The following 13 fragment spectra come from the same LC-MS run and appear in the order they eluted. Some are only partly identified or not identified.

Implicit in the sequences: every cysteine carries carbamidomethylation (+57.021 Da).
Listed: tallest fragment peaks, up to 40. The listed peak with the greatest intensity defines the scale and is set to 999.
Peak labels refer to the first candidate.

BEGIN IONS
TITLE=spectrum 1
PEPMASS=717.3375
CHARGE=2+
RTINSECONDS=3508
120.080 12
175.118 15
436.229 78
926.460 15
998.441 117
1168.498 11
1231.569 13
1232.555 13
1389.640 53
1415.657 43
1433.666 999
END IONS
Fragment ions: 120.080 is imm(F); 175.118 is y1; 436.229 is y4; 998.441 is b9; 1433.666 is precursor
Candidate: FTGEVEVVDGGFR with a sodium ion in place of a proton (+21.982 Da); the site is not settled, probability 0.30
Observed mass: 1432.660 Da

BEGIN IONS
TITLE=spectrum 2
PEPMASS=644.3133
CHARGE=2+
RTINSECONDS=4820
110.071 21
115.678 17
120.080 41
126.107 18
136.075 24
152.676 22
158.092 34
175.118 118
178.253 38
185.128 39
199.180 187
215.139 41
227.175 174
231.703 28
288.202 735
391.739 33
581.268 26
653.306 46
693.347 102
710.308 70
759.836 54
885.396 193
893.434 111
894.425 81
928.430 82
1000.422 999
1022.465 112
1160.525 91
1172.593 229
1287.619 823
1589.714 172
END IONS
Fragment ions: none made
Candidate: no peptide assigned
Observed mass: 1286.612 Da

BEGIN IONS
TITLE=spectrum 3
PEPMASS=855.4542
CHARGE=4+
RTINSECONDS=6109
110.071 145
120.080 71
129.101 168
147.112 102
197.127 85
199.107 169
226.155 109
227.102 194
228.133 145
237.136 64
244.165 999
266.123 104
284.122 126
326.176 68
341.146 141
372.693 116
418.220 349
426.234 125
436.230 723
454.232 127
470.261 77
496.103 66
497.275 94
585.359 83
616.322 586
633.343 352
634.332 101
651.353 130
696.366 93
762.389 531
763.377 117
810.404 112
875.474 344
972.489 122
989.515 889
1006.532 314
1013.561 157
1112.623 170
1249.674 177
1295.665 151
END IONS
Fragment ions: 110.071 is imm(H); 129.101 is y1-H2O; 147.112 is y1; 199.107 is int PT; 226.155 is y2-H2O; 227.102 is int PE; 228.133 is int LN; 237.136 is int HV; 244.165 is y2; 266.123 is b2; 284.122 is int PEG; 341.146 is int NPE; 372.693 is b6-H2O 2+; 418.220 is b3-H2O; 436.230 is b3; 454.232 is int LNPE; 470.261 is int QLLD; 585.359 is y5; 616.322 is b5-H2O; 634.332 is b5; 762.389 is b6; 875.474 is b7; 972.489 is b8-NH3; 989.515 is b8; 1013.561 is y9; 1112.623 is y10; 1249.674 is y11
Candidate: HQK[+42.0106]PTQLNPEGGILETEAAIHVSNVQLLDPK, probability 0.40
Observed mass: 3417.788 Da

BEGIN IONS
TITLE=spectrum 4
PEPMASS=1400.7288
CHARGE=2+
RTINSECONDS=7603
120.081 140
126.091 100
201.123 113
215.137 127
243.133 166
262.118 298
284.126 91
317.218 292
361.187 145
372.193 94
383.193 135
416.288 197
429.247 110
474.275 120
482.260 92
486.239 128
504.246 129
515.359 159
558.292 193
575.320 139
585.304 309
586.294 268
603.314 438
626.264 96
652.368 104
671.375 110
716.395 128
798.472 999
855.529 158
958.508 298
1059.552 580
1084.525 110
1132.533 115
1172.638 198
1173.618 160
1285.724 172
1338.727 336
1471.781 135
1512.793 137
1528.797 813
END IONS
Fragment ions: 120.081 is imm(F); 126.091 is imm(K(ac)-NH3); 215.137 is a2; 243.133 is b2; 262.118 is int FN; 284.126 is int PAD; 317.218 is y2; 361.187 is int FNV; 372.193 is b3-H2O; 383.193 is int PADV; 416.288 is y3; 474.275 is int LFNV; 482.260 is int PADVV; 486.239 is b4-H2O; 504.246 is b4; 515.359 is y4; 575.320 is a5; 585.304 is b5-H2O; 586.294 is b5-NH3; 603.314 is b5; 652.368 is int PADVVK[+42.0106]; 716.395 is b6; 798.472 is y7; 958.508 is y8; 1059.552 is y9; 1172.638 is y10; 1285.724 is y11; 1471.781 is y13; 1528.797 is y14
Candidate: ELFNVIQADEIGADIITCPADVVK[+42.0106]K, probability 0.85; ELFNVIQADEIGADIITCPADVVKK[+42.0106], probability 0.05
The site of the modification is ambiguous.
Observed mass: 2799.443 Da

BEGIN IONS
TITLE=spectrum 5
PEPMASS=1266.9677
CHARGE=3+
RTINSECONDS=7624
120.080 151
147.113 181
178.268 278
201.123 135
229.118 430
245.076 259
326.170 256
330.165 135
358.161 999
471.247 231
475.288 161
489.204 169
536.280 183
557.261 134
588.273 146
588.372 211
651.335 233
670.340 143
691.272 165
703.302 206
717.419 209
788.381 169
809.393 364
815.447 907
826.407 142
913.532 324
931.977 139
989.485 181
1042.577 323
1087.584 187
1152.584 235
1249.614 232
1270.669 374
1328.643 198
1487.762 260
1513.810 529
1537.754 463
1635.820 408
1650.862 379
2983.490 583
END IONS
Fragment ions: 120.080 is imm(F); 147.113 is y1; 201.123 is a2; 229.118 is b2; 245.076 is int DE; 326.170 is int EPV; 330.165 is a3; 358.161 is b3; 471.247 is b4; 475.288 is y4; 489.204 is int DEIM; 588.372 is y5; 717.419 is y6; 913.532 is y8; 1042.577 is y9; 1513.810 is y14; 1650.862 is y15; 2983.490 is y27
Candidate: IDEIMNVLESNANSEVFELHGSVIDEPVEIQSIK isolated at M+1, probability 0.90
Observed mass: 3797.881 Da (M+1 peak)

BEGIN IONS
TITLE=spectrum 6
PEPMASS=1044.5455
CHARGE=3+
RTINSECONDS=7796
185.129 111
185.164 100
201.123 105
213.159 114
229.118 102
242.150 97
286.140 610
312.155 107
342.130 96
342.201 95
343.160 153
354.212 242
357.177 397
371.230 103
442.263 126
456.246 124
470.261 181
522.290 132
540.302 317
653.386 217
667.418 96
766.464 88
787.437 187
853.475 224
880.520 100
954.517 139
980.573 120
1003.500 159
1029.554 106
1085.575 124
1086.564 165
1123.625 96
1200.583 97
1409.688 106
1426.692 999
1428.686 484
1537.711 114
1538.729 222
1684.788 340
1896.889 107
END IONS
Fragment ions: 286.140 is b3; 342.130 is int PED; 342.201 is int LLD; 343.160 is int NVE; 354.212 is y2; 357.177 is int VEQ; 442.263 is a5; 456.246 is int DLLN; 470.261 is b5; 540.302 is int PTLLD; 653.386 is int PTLLDL; 667.418 is y5; 853.475 is y7; 954.517 is y8; 1085.575 is y9; 1200.583 is y10; 1409.688 is y12-NH3; 1426.692 is y12; 1537.711 is y13-NH3; 1896.889 is y16
Candidate: LGDLAPTLLDLLNVEQPEDMTGESLIK[+70.0419]H, probability 0.35
Observed mass: 3130.615 Da

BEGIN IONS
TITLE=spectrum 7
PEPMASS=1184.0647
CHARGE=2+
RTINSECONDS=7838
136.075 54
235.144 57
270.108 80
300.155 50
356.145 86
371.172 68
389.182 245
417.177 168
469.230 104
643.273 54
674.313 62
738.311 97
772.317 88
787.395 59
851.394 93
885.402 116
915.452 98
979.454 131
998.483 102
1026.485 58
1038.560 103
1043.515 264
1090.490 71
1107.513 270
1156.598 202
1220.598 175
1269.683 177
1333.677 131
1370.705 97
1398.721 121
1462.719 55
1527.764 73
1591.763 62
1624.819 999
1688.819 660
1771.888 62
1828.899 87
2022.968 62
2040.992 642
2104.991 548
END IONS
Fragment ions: 136.075 is imm(Y); 235.144 is a2; 270.108 is int PN[+0.9840]G; 356.145 is int PEE; 417.177 is int PN[+0.9840]GF; 469.230 is int PEEL; 643.273 is int PN[+0.9840]GFPE; 674.313 is y6-CH4SO; 738.311 is y6; 787.395 is y7-CH4SO; 851.394 is y7; 915.452 is y8-CH4SO; 979.454 is y8; 1043.515 is y9-CH4SO; 1090.490 is y9-NH3; 1107.513 is y9; 1156.598 is y10-CH4SO; 1220.598 is y10; 1269.683 is y11-CH4SO; 1333.677 is y11; 1398.721 is y12-CH4SO; 1462.719 is y12; 1527.764 is y13-CH4SO; 1591.763 is y13; 1624.819 is y14-CH4SO; 1688.819 is y14; 1771.888 is y15-CH4SO; 2040.992 is y18-CH4SO; 2104.991 is y18
Candidate: VYPN[+0.9840]GFPEELIQQIEEM[+15.9949]TGR, probability 0.90
Protein match: Phosphopentomutase (deoB, P63925); Residues: 103-122; Species: Staphylococcus aureus; Observed mass: 2366.115 Da

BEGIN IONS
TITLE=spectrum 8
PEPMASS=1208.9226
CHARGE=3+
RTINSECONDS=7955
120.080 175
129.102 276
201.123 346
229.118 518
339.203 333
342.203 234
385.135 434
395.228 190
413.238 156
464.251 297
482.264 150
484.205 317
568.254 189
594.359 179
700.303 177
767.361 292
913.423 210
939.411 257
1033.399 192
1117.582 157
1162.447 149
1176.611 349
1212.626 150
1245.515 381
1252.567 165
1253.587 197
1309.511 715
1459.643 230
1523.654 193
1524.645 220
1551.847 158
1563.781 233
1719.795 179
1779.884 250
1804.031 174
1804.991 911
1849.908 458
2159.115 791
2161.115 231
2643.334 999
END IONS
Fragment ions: none made
Candidate: not identified
Observed mass: 3623.746 Da

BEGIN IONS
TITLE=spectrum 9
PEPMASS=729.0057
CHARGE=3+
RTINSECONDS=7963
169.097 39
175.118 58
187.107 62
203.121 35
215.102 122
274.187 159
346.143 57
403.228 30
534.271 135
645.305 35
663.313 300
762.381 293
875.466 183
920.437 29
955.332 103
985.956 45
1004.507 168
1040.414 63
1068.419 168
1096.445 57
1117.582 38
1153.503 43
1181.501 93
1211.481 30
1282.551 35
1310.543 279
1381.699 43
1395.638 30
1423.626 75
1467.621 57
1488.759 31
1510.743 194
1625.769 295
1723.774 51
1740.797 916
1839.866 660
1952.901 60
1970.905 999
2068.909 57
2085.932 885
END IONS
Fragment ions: 175.118 is y1; 187.107 is a2; 215.102 is b2; 274.187 is y2; 346.143 is b3; 403.228 is y3; 534.271 is y4; 645.305 is y5-H2O; 663.313 is y5; 762.381 is y6; 875.466 is y7; 920.437 is y15 2+; 955.332 is b8; 985.956 is y16 2+; 1004.507 is y8; 1068.419 is b9; 1117.582 is y9; 1153.503 is a10; 1181.501 is b10; 1282.551 is a11; 1310.543 is b11; 1395.638 is a12; 1423.626 is b12; 1488.759 is y12; 1625.769 is y13; 1723.774 is y14-NH3; 1740.797 is y14; 1839.866 is y15; 1952.901 is y16-H2O; 1970.905 is y16; 2068.909 is y17-NH3; 2085.932 is y17
Candidate: VDMVDDEELLELVEMEVR with a sodium ion in place of a proton (+21.982 Da); the site is not settled, probability 0.90
Protein match: Elongation factor Tu (tuf, P64028); Residues: 138-155; Species: Staphylococcus aureus; Observed mass: 2183.995 Da

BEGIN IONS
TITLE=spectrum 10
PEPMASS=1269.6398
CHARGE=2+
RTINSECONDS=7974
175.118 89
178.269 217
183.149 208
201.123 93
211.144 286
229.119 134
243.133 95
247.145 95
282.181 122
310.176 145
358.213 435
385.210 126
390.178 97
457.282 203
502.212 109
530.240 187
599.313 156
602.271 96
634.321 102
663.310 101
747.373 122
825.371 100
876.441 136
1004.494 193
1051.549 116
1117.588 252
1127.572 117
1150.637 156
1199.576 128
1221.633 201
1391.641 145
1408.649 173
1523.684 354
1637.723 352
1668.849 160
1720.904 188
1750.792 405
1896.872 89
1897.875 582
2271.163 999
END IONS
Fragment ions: 175.118 is y1; 282.181 is b3; 358.213 is int PIF; 457.282 is int PIFV; 530.240 is y4-NH3; 747.373 is y6; 1004.494 is y8; 1391.641 is y11-NH3; 1408.649 is y11; 1523.684 is y12; 1637.723 is y13; 1750.792 is y14; 1897.875 is y15
Candidate: AIPIFVFLNDQFEQETVW[+31.9898]GPR, probability 0.35
Observed mass: 2537.265 Da

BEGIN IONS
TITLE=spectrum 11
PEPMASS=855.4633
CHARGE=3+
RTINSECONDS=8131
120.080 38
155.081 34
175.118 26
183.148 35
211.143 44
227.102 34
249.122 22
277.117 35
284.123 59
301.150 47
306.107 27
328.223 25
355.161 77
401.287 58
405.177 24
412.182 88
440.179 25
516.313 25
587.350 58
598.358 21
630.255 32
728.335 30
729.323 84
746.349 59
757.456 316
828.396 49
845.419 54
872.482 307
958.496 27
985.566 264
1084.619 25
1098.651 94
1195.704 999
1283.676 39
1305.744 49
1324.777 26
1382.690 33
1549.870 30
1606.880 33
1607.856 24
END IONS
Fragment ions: 155.081 is int GP; 175.118 is y1; 183.148 is int PL-CO; 211.143 is int PL; 227.102 is int PE; 284.123 is int GPE; 306.107 is int DW[+3.9949]; 355.161 is int PEQ; 401.287 is y3; 405.177 is int VDW[+3.9949]; 412.182 is int GPEQ; 440.179 is b4-NH3; 516.313 is y4; 587.350 is y5; 598.358 is y11 2+; 630.255 is b5-NH3; 728.335 is b6-H2O; 729.323 is b6-NH3; 746.349 is b6; 757.456 is y7; 845.419 is b7; 872.482 is y8; 958.496 is b8; 985.566 is y9; 1098.651 is y10; 1195.704 is y11; 1305.744 is y12-H2O; 1549.870 is y14; 1606.880 is y15
Candidate: QNVDW[+3.9949]VVIGPEQPLIDGLADILR, probability 0.90
Protein match: Phosphoribosylamine--glycine ligase (purD, P65895); Residues: 62-84; Species: Staphylococcus aureus; Observed mass: 2563.368 Da

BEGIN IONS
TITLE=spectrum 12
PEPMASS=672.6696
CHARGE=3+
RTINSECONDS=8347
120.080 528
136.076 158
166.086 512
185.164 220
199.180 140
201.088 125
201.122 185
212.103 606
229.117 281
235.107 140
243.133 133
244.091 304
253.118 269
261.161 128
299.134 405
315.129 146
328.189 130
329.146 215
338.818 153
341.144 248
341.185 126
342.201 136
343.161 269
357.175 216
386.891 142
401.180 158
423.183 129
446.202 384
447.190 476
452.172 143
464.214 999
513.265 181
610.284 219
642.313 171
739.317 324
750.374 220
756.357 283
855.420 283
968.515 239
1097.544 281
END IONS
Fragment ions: 120.080 is imm(F); 166.086 is y1; 201.122 is int DL-CO; 212.103 is int PN; 229.117 is int DL; 235.107 is y2-H2O; 243.133 is int LE; 244.091 is int NE; 253.118 is y2; 299.134 is int PNS; 315.129 is int ANE; 328.189 is int VDL; 329.146 is b4; 341.144 is int DQP; 342.201 is int EVL; 343.161 is int NEV; 357.175 is int IDQ; 446.202 is y4-H2O; 447.190 is y4-NH3; 464.214 is y4; 513.265 is b6; 610.284 is b7-NH3; 739.317 is b8-NH3; 756.357 is b8; 855.420 is b9; 968.515 is b10; 1097.544 is b11
Candidate: GGVDLANEVLEVIDQPNSF, probability 0.99
Protein match: Formate--tetrahydrofolate ligase (fhs, Q99TD2); Residues: 415-433; Species: Staphylococcus aureus; Observed mass: 2014.987 Da

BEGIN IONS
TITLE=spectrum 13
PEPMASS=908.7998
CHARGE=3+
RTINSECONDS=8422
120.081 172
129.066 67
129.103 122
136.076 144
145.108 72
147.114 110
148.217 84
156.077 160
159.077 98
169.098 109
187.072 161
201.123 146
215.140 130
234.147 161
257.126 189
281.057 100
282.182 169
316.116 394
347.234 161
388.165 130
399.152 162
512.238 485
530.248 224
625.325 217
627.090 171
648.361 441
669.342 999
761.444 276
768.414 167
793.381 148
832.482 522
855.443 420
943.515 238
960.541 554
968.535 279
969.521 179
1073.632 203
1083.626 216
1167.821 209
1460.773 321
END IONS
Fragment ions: 129.066 is y2 2+; 136.076 is imm(Y); 156.077 is y1; 257.126 is y2; 282.182 is int PAL; 388.165 is y3; 669.342 is y6; 768.414 is y7; 855.443 is y8; 968.535 is y9
Candidate: ATSYYTLAESLGAVESLISVPALMTH, probability 0.90
Observed mass: 2723.378 Da

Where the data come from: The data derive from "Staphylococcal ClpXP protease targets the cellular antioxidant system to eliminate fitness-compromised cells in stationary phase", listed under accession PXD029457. The sample was sourced from Staphylococcus aureus. Proteolysis was carried out with trypsin. Which instrument? Orbitrap Fusion Lumos.